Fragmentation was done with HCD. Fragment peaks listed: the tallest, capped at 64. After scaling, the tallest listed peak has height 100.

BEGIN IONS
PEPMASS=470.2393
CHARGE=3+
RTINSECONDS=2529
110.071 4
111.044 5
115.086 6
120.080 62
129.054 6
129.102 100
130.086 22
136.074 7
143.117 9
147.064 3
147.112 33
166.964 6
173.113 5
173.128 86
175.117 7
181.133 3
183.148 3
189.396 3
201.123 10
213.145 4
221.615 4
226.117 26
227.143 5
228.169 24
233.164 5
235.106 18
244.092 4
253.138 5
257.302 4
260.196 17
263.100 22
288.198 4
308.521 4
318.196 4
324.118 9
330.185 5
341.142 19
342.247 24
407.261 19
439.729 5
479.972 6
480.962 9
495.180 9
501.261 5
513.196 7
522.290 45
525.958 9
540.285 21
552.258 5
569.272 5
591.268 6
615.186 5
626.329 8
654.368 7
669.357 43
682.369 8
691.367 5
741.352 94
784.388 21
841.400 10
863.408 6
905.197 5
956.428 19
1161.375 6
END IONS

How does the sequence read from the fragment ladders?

Precursor neutral mass is 1407.696 Da (m/z 470.2393, charge state 3+).

The y ions, taken from the C-terminus, build up from water plus a proton (19.018):
y1 147.112: +128.094 = K
y2 260.196: +113.084 = L/I
y3 407.261: +147.065 = F
y4 522.290: +115.029 = D
y5 669.357: +147.067 = F
y6 784.388: +115.031 = D
y7 841.400: +57.012 = G
y8 956.428: +115.028 = D
Intact peptide (MH+) less the final y ion: 452.28 = a gap that this step does not resolve

Combined: {452.28}DGDFDFLK. These steps give only the mass of each gap. Leu and Ile weigh the same, so both are written L.

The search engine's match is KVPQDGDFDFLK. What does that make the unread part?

- KVPQ: calculated 452.275, observed 452.28
Whole peptide: calculated 1407.703 Da, measured 1407.696.

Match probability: 99%
Labelled peaks: 120.080 immonium F, 129.102 y1-H2O, 130.086 y1-NH3, 147.112 y1, 227.143 b4++, 228.169 b2, 253.138 y4-NH3++, 260.196 y2, 341.142 int(PQD), 407.261 y3, 522.290 y4, 591.268 y10++, 669.357 y5, 784.388 y6, 841.400 y7, 956.428 y8